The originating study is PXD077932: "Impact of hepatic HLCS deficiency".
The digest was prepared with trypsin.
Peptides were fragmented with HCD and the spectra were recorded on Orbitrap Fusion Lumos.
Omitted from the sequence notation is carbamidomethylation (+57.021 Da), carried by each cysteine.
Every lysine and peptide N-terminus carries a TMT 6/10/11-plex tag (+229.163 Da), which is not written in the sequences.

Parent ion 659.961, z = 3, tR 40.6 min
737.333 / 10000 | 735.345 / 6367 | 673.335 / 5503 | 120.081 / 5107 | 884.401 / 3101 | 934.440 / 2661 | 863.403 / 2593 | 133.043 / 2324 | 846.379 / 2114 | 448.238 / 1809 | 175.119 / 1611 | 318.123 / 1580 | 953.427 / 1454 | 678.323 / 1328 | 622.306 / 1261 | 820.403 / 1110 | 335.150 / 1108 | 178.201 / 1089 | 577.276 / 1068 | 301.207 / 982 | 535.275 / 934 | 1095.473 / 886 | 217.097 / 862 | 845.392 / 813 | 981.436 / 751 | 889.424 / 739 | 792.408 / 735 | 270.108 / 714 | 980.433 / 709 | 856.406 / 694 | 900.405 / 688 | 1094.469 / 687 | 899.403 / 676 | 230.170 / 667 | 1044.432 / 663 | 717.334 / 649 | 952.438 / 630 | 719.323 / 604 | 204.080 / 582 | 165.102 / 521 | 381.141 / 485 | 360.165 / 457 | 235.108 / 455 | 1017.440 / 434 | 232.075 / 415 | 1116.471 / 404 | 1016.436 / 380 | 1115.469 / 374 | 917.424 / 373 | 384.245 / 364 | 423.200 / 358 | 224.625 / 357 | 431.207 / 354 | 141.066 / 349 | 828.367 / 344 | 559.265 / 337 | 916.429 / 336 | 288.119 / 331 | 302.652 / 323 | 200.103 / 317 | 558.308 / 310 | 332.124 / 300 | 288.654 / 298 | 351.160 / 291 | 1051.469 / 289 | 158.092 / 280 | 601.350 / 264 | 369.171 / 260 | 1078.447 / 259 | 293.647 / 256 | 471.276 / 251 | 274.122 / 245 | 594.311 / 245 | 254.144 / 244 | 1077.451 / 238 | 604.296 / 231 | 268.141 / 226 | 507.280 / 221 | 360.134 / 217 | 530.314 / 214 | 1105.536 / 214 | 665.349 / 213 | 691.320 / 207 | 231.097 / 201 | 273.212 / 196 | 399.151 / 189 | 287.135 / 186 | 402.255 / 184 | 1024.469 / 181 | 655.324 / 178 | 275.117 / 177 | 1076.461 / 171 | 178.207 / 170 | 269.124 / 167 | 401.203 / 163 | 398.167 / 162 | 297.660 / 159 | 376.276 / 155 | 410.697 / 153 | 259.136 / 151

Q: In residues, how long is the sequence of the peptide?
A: Residue count: 15.

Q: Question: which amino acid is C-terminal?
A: The residue is arginine (R).

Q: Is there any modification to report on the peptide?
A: Yes, the peptide has oxidation on M2.

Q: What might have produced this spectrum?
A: AM(ox)SSDFCAQGTEICR (99%)

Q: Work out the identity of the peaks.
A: 120.081 [immonium F] | 133.043 [immonium C(cam)] | 158.092 [y1-NH3] | 175.119 [y1] | 200.103 [internal AQ] | 204.080 [internal CA-CO] | 230.170 [cleaved tag] | 231.097 [internal TE] | 232.075 [internal CA] | 269.124 [internal QGT-H2O] | 270.108 [internal GTE-H2O] | 273.212 [a1] | 274.122 [internal IC] | 287.135 [internal QGT] | 288.119 [internal GTE] | 301.207 [b1] | 318.123 [y2-NH3] | 335.150 [y2] | 360.134 [internal CAQ] | 384.245 [b2-CH4SO] | 401.203 [internal GTEI] | 423.200 [y7-H2O++] | 431.207 [y3-NH3] | 448.238 [b2] | 471.276 [b3-CH4SO] | 507.280 [a3] | 535.275 [b3] | 558.308 [b4-CH4SO] | 559.265 [y4-H2O] | 577.276 [y4] | 594.311 [a4] | 604.296 [b4-H2O] | 622.306 [b4] | 673.335 [b5-CH4SO] | 678.323 [y5] | 717.334 [y6-H2O] | 719.323 [b5-H2O] | 735.345 [y6] | 737.333 [b5] | 820.403 [b6-CH4SO] | 845.392 [y7-H2O] | 846.379 [y7-NH3] | 856.406 [a6] | 863.403 [y7] | 884.401 [b6] | 916.429 [y8-H2O] | 934.440 [y8] | 980.433 [b7-CH4SO] | 981.436 [b7-CH4SO M+1] | 1016.436 [a7] | 1017.440 [a7 M+1] | 1044.432 [b7] | 1051.469 [b8-CH4SO] | 1076.461 [y9-H2O] | 1077.451 [y9-NH3] | 1078.447 [y9-NH3 M+1] | 1094.469 [y9] | 1095.473 [y9 M+1] | 1115.469 [b8] | 1116.471 [b8 M+1]

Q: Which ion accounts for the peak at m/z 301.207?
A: Ion: b1. m/z: 301.207. Corresponds to the first residue (A), charge 1+.

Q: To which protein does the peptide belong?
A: Peroxisomal acyl-coenzyme A oxidase 2 (Acox2, Q9QXD1), residues 395 to 409.

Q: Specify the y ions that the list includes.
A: y1, y2, y4, y5, y6, y7, y8 and y9.

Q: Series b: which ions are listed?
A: b1, b2, b3, b4, b5, b6, b7 and b8.